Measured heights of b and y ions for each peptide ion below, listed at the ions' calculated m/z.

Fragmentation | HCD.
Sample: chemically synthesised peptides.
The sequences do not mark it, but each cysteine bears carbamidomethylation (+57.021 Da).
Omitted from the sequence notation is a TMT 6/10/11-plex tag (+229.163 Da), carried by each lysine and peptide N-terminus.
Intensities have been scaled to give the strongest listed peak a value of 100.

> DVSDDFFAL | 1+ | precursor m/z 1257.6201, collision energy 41
m/z: 345.197, rel_int: 100, ion: b1+; m/z: 444.266, rel_int: 19, ion: b2+; m/z: 531.298, rel_int: 10, ion: b3+; m/z: 646.325, rel_int: 29, ion: b4+; m/z: 761.352, rel_int: 68, ion: b5+; m/z: 908.420, rel_int: 5, ion: b6+
m/z: 1055.488, rel_int: 1, ion: b7+

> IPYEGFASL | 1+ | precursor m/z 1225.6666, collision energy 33
m/z: 219.134, rel_int: 2, ion: y2+; m/z: 290.171, rel_int: 1, ion: y3+; m/z: 343.254, rel_int: 100, ion: b1+; m/z: 440.307, rel_int: 6, ion: b2+; m/z: 603.370, rel_int: 11, ion: b3+; m/z: 623.304, rel_int: 2, ion: y6+
m/z: 732.413, rel_int: 20, ion: b4+; m/z: 789.434, rel_int: 11, ion: b5+; m/z: 883.420, rel_int: 26, ion: y8+; m/z: 936.503, rel_int: 14, ion: b6+; m/z: 1007.540, rel_int: 10, ion: b7+; m/z: 1094.572, rel_int: 5, ion: b8+

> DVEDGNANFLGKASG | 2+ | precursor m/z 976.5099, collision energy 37
m/z: 345.197, rel_int: 93, ion: b1+; m/z: 444.266, rel_int: 29, ion: b2+; m/z: 573.308, rel_int: 26, ion: b3+; m/z: 591.366, rel_int: 20, ion: y4+; m/z: 648.388, rel_int: 77, ion: y5+; m/z: 688.335, rel_int: 100, ion: b4+
m/z: 745.357, rel_int: 15, ion: b5+; m/z: 761.472, rel_int: 28, ion: y6+; m/z: 859.399, rel_int: 33, ion: b6+; m/z: 859.959, rel_int: 32, ion: b12++; m/z: 895.478, rel_int: 10, ion: b13++; m/z: 908.540, rel_int: 14, ion: y7+
m/z: 930.437, rel_int: 17, ion: b7+; m/z: 1044.479, rel_int: 32, ion: b8+; m/z: 1093.620, rel_int: 14, ion: y9+; m/z: 1191.548, rel_int: 16, ion: b9+; m/z: 1264.685, rel_int: 19, ion: y11+; m/z: 1304.632, rel_int: 7, ion: b10+
m/z: 1361.653, rel_int: 7, ion: b11+; m/z: 1379.712, rel_int: 7, ion: y12+

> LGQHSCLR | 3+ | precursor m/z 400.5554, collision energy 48
m/z: 175.119, rel_int: 78, ion: y1+; m/z: 288.203, rel_int: 18, ion: y2+; m/z: 343.254, rel_int: 95, ion: b1+; m/z: 400.276, rel_int: 100, ion: b2+; m/z: 448.234, rel_int: 18, ion: y3+; m/z: 528.334, rel_int: 34, ion: b3+
m/z: 535.266, rel_int: 48, ion: y4+; m/z: 672.325, rel_int: 4, ion: y5+

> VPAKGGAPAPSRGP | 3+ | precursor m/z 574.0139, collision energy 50
m/z: 116.071, rel_int: 34, ion: y1+; m/z: 173.092, rel_int: 43, ion: y2+; m/z: 329.193, rel_int: 10, ion: y3+; m/z: 329.239, rel_int: 100, ion: b1+; m/z: 341.188, rel_int: 12, ion: y7++; m/z: 416.225, rel_int: 7, ion: y4+
m/z: 427.797, rel_int: 4, ion: b4++; m/z: 456.308, rel_int: 3, ion: b5++; m/z: 484.818, rel_int: 20, ion: b6++; m/z: 497.328, rel_int: 5, ion: b3+; m/z: 513.278, rel_int: 25, ion: y5+; m/z: 520.337, rel_int: 37, ion: b7++
m/z: 568.863, rel_int: 4, ion: b8++; m/z: 584.315, rel_int: 9, ion: y6+; m/z: 604.382, rel_int: 7, ion: b9++; m/z: 647.875, rel_int: 8, ion: y12++; m/z: 681.368, rel_int: 34, ion: y7+; m/z: 696.401, rel_int: 20, ion: y13++
m/z: 752.405, rel_int: 7, ion: y8+; m/z: 809.426, rel_int: 8, ion: y9+; m/z: 866.448, rel_int: 23, ion: y10+; m/z: 1039.666, rel_int: 1, ion: b7+; m/z: 1294.743, rel_int: 2, ion: y12+; m/z: 1391.796, rel_int: 2, ion: y13+

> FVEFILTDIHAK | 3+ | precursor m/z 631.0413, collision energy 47
m/z: 292.690, rel_int: 33, ion: y3++; m/z: 376.276, rel_int: 49, ion: y1+; m/z: 377.239, rel_int: 32, ion: b1+; m/z: 447.313, rel_int: 100, ion: y2+; m/z: 476.307, rel_int: 26, ion: b2+; m/z: 584.372, rel_int: 25, ion: y3+
m/z: 605.350, rel_int: 98, ion: b3+; m/z: 697.456, rel_int: 5, ion: y4+; m/z: 752.418, rel_int: 71, ion: b4+; m/z: 812.483, rel_int: 3, ion: y5+; m/z: 865.502, rel_int: 22, ion: b5+; m/z: 913.530, rel_int: 2, ion: y6+
m/z: 978.586, rel_int: 3, ion: b6+; m/z: 1194.661, rel_int: 3, ion: b8+

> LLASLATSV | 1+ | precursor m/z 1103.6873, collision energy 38
m/z: 205.118, rel_int: 2, ion: y2+; m/z: 306.166, rel_int: 1, ion: y3+; m/z: 343.254, rel_int: 100, ion: b1+; m/z: 456.338, rel_int: 81, ion: b2+; m/z: 527.375, rel_int: 72, ion: b3+; m/z: 614.407, rel_int: 91, ion: b4+
m/z: 727.492, rel_int: 31, ion: b5+; m/z: 798.529, rel_int: 24, ion: b6+; m/z: 899.576, rel_int: 5, ion: b7+; m/z: 986.608, rel_int: 1, ion: b8+

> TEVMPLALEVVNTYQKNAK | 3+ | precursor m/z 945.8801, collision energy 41
m/z: 331.218, rel_int: 23, ion: b1+; m/z: 376.276, rel_int: 15, ion: y1+; m/z: 447.313, rel_int: 8, ion: y2+; m/z: 460.260, rel_int: 100, ion: b2+; m/z: 559.329, rel_int: 70, ion: b3+; m/z: 561.356, rel_int: 11, ion: y3+
m/z: 605.371, rel_int: 2, ion: y6++; m/z: 690.369, rel_int: 90, ion: b4+; m/z: 787.422, rel_int: 7, ion: b5+; m/z: 900.506, rel_int: 20, ion: b6+; m/z: 918.614, rel_int: 4, ion: y4+; m/z: 971.543, rel_int: 21, ion: b7+
m/z: 1046.672, rel_int: 3, ion: y5+; m/z: 1084.627, rel_int: 4, ion: b8+; m/z: 1209.736, rel_int: 2, ion: y6+; m/z: 1213.670, rel_int: 5, ion: b9+; m/z: 1310.783, rel_int: 1, ion: y7+; m/z: 1424.826, rel_int: 2, ion: y8+
m/z: 1523.895, rel_int: 1, ion: y9+

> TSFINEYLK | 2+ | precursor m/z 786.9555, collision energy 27
m/z: 331.218, rel_int: 61, ion: b1+; m/z: 376.276, rel_int: 100, ion: y1+; m/z: 418.250, rel_int: 38, ion: b2+; m/z: 489.360, rel_int: 47, ion: y2+; m/z: 565.318, rel_int: 56, ion: b3+; m/z: 652.423, rel_int: 65, ion: y3+
m/z: 678.402, rel_int: 59, ion: b4+; m/z: 781.466, rel_int: 29, ion: y4+; m/z: 792.445, rel_int: 24, ion: b5+; m/z: 895.509, rel_int: 56, ion: y5+; m/z: 921.488, rel_int: 43, ion: b6+; m/z: 1008.593, rel_int: 23, ion: y6+
m/z: 1084.551, rel_int: 24, ion: b7+; m/z: 1155.661, rel_int: 12, ion: y7+; m/z: 1197.635, rel_int: 23, ion: b8+; m/z: 1242.693, rel_int: 28, ion: y8+

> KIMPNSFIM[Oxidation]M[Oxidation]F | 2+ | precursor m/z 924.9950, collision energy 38
m/z: 166.086, rel_int: 6, ion: y1+; m/z: 313.122, rel_int: 23, ion: y2+; m/z: 460.157, rel_int: 15, ion: y3+; m/z: 521.828, rel_int: 35, ion: b5++; m/z: 565.344, rel_int: 100, ion: b6++; m/z: 587.428, rel_int: 52, ion: b1+
m/z: 638.878, rel_int: 76, ion: b7++; m/z: 695.420, rel_int: 29, ion: b8++; m/z: 700.512, rel_int: 33, ion: b2+; m/z: 768.938, rel_int: 5, ion: b9++; m/z: 831.553, rel_int: 42, ion: b3+; m/z: 1042.648, rel_int: 10, ion: b5+
m/z: 1129.680, rel_int: 13, ion: b6+; m/z: 1276.749, rel_int: 13, ion: b7+; m/z: 1389.833, rel_int: 4, ion: b8+

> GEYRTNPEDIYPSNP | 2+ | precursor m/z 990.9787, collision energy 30
m/z: 116.071, rel_int: 4, ion: y1+; m/z: 230.114, rel_int: 10, ion: y2+; m/z: 287.192, rel_int: 2, ion: b1+; m/z: 317.146, rel_int: 19, ion: y3+; m/z: 414.198, rel_int: 53, ion: y4+; m/z: 416.234, rel_int: 4, ion: b2+
m/z: 577.262, rel_int: 12, ion: y5+; m/z: 579.298, rel_int: 2, ion: b3+; m/z: 588.796, rel_int: 6, ion: b8++; m/z: 646.309, rel_int: 82, ion: b9++; m/z: 690.346, rel_int: 2, ion: y6+; m/z: 702.852, rel_int: 29, ion: b10++
m/z: 735.399, rel_int: 2, ion: b4+; m/z: 784.383, rel_int: 67, ion: b11++; m/z: 832.910, rel_int: 33, ion: b12++; m/z: 876.426, rel_int: 22, ion: b13++; m/z: 933.447, rel_int: 100, ion: b14++; m/z: 934.415, rel_int: 15, ion: y8+
m/z: 950.489, rel_int: 10, ion: b6+; m/z: 1176.585, rel_int: 2, ion: b8+; m/z: 1291.612, rel_int: 26, ion: b9+; m/z: 1404.696, rel_int: 13, ion: b10+; m/z: 1567.759, rel_int: 29, ion: b11+; m/z: 1664.812, rel_int: 4, ion: b12+

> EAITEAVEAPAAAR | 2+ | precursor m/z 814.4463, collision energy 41
m/z: 175.119, rel_int: 69, ion: y1+; m/z: 246.156, rel_int: 9, ion: y2+; m/z: 317.193, rel_int: 8, ion: y3+; m/z: 359.213, rel_int: 100, ion: b1+; m/z: 388.230, rel_int: 4, ion: y4+; m/z: 430.250, rel_int: 92, ion: b2+
m/z: 485.283, rel_int: 32, ion: y5+; m/z: 543.334, rel_int: 42, ion: b3+; m/z: 556.320, rel_int: 66, ion: y6+; m/z: 644.382, rel_int: 21, ion: b4+; m/z: 685.363, rel_int: 9, ion: y7+; m/z: 773.424, rel_int: 44, ion: b5+
m/z: 784.431, rel_int: 7, ion: y8+; m/z: 844.461, rel_int: 48, ion: b6+; m/z: 855.468, rel_int: 22, ion: y9+; m/z: 943.530, rel_int: 14, ion: b7+; m/z: 984.511, rel_int: 8, ion: y10+; m/z: 1072.572, rel_int: 12, ion: b8+
m/z: 1085.559, rel_int: 16, ion: y11+; m/z: 1143.609, rel_int: 5, ion: b9+; m/z: 1198.643, rel_int: 7, ion: y12+; m/z: 1269.680, rel_int: 12, ion: y13+

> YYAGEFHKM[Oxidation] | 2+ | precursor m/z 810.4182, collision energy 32
m/z: 166.053, rel_int: 2, ion: y1+; m/z: 393.234, rel_int: 66, ion: b1+; m/z: 523.311, rel_int: 16, ion: y2+; m/z: 549.266, rel_int: 2, ion: b7++; m/z: 556.297, rel_int: 51, ion: b2+; m/z: 614.305, rel_int: 4, ion: y8++
m/z: 627.334, rel_int: 41, ion: b3+; m/z: 660.370, rel_int: 13, ion: y3+; m/z: 684.355, rel_int: 19, ion: b4+; m/z: 727.895, rel_int: 100, ion: b8++; m/z: 807.438, rel_int: 11, ion: y4+; m/z: 813.398, rel_int: 78, ion: b5+
m/z: 960.466, rel_int: 59, ion: b6+; m/z: 993.503, rel_int: 9, ion: y6+; m/z: 1064.540, rel_int: 9, ion: y7+; m/z: 1097.525, rel_int: 46, ion: b7+; m/z: 1227.603, rel_int: 13, ion: y8+